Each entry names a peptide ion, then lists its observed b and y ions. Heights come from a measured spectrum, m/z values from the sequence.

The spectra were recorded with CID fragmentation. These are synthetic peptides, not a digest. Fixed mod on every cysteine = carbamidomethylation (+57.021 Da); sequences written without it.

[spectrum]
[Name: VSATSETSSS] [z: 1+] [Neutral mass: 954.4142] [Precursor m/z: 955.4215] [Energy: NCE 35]
# peak_mz,height,Annotation
359.193,0.03,b4
381.162,0.06,y4
446.225,0.09,b5
510.204,0.15,y5
575.267,0.55,b6
597.236,0.27,y6
676.315,0.64,b7
698.284,0.33,y7
763.347,0.70,b8
769.321,0.61,y8
850.379,1.00,b9
856.353,0.09,y9

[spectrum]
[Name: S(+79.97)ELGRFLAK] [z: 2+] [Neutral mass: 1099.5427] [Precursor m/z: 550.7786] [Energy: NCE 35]
# peak_mz,height,Annotation
218.150,0.13,y2
297.048,0.02,b2
312.131,0.14,b5 2+
331.234,0.06,y3
346.216,0.02,y6 2+
385.665,0.02,b6 2+
402.758,1.00,y7 2+
410.132,0.07,b3
442.207,0.02,b7 2+
467.154,0.74,b4
477.726,0.01,b8 2+
478.302,0.17,y4
623.255,0.06,b5
634.404,0.05,y5
691.425,0.35,y6
770.323,0.05,b6
804.509,0.08,y7
883.407,0.12,b7
954.444,0.20,b8

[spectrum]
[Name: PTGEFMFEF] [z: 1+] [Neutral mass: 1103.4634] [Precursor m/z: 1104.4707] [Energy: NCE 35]
# peak_mz,height,Annotation
385.172,0.06,b4
442.197,0.01,y3
532.240,0.16,b5
663.281,0.28,b6
720.306,0.06,y5
810.349,0.36,b7
906.370,0.02,y7
939.392,1.00,b8
1007.418,0.01,y8

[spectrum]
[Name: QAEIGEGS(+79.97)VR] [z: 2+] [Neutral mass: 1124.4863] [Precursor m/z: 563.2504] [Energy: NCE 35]
# peak_mz,height,Annotation
175.119,0.09,y1
200.103,0.06,b2
274.187,0.08,y2
314.129,0.02,y5 2+
329.146,0.14,b3
342.639,0.27,y6 2+
399.181,0.18,y7 2+
441.186,0.14,y3
442.230,0.17,b4
463.703,0.14,y8 2+
498.207,0.61,y4
499.251,0.19,b5
627.250,0.10,y5
628.294,0.11,b6
684.271,1.00,y6
685.315,0.22,b7
797.355,0.24,y7
852.313,0.02,b8
926.398,0.09,y8
951.382,0.03,b9
997.435,0.07,y9

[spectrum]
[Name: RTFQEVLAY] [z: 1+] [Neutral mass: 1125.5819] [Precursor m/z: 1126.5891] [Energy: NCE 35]
# peak_mz,height,Annotation
405.224,0.08,b3
533.283,0.15,b4
662.326,0.62,b5
761.394,0.17,b6
869.440,0.02,y7
874.478,0.34,b7
945.515,1.00,b8
970.488,0.02,y8

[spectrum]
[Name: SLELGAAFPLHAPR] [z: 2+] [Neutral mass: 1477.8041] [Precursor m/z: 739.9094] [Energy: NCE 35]
# peak_mz,height,Annotation
272.172,0.07,y2
330.166,0.07,b3
343.209,0.12,y3
419.240,0.02,y7 2+
443.250,0.03,b4
480.268,0.10,y4
490.277,0.03,y9 2+
500.271,0.03,b5
518.788,0.10,y10 2+
571.309,0.06,b6
575.330,0.28,y11 2+
593.352,0.03,y5
639.851,0.18,y12 2+
642.346,0.12,b7
690.405,1.00,y6
696.393,0.02,y13 2+
789.414,0.10,b8
837.473,0.65,y7
908.510,0.50,y8
979.547,0.17,y9
999.551,0.02,b10
1036.569,0.47,y10
1136.610,0.17,b11
1149.653,0.09,y11
1207.647,0.16,b12
1278.695,0.02,y12

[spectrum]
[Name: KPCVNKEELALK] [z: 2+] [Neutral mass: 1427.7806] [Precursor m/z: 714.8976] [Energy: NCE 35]
# peak_mz,height,Annotation
226.155,0.06,b2
260.197,0.04,y2
331.234,0.06,y3
351.705,0.04,y6 2+
386.186,0.06,b3
428.721,0.14,b7 2+
444.318,0.12,y4
472.774,0.10,y8 2+
485.254,0.08,b4
493.242,0.04,b8 2+
522.308,0.04,y9 2+
549.784,0.14,b9 2+
573.361,0.08,y5
585.303,0.20,b10 2+
599.297,0.10,b5
602.324,0.24,y10 2+
641.845,0.29,b11 2+
650.850,1.00,y11 2+
702.403,0.04,y6
727.392,0.04,b6
830.498,0.02,y7
856.435,0.06,b7
944.541,0.25,y8
985.477,0.12,b8
1043.609,0.12,y9
1098.561,0.10,b9
1169.598,0.14,b10
1203.640,0.16,y10
1282.682,0.08,b11
1300.693,0.10,y11

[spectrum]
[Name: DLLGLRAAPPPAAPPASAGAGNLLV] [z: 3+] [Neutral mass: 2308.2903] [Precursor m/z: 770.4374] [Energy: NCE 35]
# peak_mz,height,Annotation
231.170,0.02,y2
399.224,0.01,b4
405.745,0.01,b8 2+
454.272,0.05,b9 2+
502.798,0.06,b10 2+
512.308,0.02,b5
515.319,0.02,y5
551.324,0.05,b11 2+
586.843,0.17,b12 2+
622.362,0.64,b13 2+
643.377,0.06,y7
668.409,0.04,b6
670.888,0.13,b14 2+
714.414,0.08,y8
719.414,0.01,b15 2+
739.446,0.04,b7
754.933,0.10,b16 2+
798.449,0.02,b17 2+
801.446,0.02,y9
810.483,0.39,b8
833.967,0.05,b18 2+
862.478,0.02,b19 2+
872.484,0.02,y10
897.997,0.08,b20 2+
899.502,0.04,y20 2+
907.536,0.05,b9
926.507,0.04,b21 2+
956.044,0.01,y21 2+
969.536,0.06,y11
983.529,0.14,b22 2+
984.555,0.07,y22 2+
1004.589,0.02,b10
1040.071,1.00,b23 2+
1041.097,0.20,y23 2+
1066.589,0.33,y12
1096.613,0.10,b24 2+
1097.639,0.17,y24 2+
1137.626,0.02,y13
1172.679,0.06,b12
1208.663,0.01,y14
1243.716,0.27,b13

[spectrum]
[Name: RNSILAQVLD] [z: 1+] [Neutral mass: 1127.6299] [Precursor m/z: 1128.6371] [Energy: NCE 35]
# peak_mz,height,Annotation
584.352,0.02,b5
655.389,0.07,b6
783.447,0.08,b7
882.516,0.23,b8
972.536,0.01,y9
995.600,1.00,b9

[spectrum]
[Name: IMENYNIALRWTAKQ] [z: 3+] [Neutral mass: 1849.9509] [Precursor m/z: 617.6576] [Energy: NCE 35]
# peak_mz,height,Annotation
245.132,0.06,b2
374.174,0.01,b3
487.283,0.04,y8 2+
600.846,0.02,y10 2+
682.378,0.04,y11 2+
739.399,0.22,y12 2+
803.920,1.00,y13 2+
852.948,0.02,b14 2+
869.441,0.39,y14 2+